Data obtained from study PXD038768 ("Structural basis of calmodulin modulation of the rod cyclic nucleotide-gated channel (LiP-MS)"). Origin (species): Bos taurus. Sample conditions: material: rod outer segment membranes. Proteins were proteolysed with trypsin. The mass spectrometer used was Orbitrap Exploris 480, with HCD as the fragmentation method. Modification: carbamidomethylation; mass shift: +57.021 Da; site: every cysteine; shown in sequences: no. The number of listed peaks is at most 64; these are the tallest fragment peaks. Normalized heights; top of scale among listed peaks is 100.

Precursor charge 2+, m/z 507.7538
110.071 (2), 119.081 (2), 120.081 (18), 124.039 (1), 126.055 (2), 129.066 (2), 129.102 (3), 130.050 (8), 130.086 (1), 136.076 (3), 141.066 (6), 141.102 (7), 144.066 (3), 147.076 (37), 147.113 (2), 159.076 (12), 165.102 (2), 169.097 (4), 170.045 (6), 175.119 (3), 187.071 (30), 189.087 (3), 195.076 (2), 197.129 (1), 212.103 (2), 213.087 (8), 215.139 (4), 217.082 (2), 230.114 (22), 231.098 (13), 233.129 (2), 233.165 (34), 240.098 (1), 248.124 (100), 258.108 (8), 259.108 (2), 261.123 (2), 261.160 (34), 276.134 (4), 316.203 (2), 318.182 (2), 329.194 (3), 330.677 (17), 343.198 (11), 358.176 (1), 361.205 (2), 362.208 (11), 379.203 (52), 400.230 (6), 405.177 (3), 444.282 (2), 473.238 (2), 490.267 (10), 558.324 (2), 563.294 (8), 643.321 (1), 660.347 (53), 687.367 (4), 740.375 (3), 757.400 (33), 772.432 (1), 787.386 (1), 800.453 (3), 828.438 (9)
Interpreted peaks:
175.119 → y1 +R
329.194 → y3 +GP
400.230 → y4 +A
563.294 → y5 +Y
660.347 → y6 +P
330.677 → y6(2+)
757.400 → y7 +P
379.203 → y7(2+)
828.438 → y8 +A
187.071 → b2 +GE
258.108 → b3 +A
643.321 → y6-17
740.375 → y7-17
240.098 → b3-18
159.076 → a2
230.114 → a3
129.066 → internal-AG
141.102 → internal-AP-28
169.097 → internal-AP
233.129 → internal-PY-28
261.123 → internal-PY
358.176 → internal-PPY
136.076 → Y immonium
What it could be:
* GEAPPYAGPR	99%
Intensity explained: 44%
Bonds covered: 7 of 9
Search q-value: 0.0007
Protein match: Rod cGMP-specific 3',5'-cyclic phosphodiesterase subunit alpha (PDE6A, P11541)
Precursor neutral mass: 1013.493 Da
Termini: one end was not made by the enzyme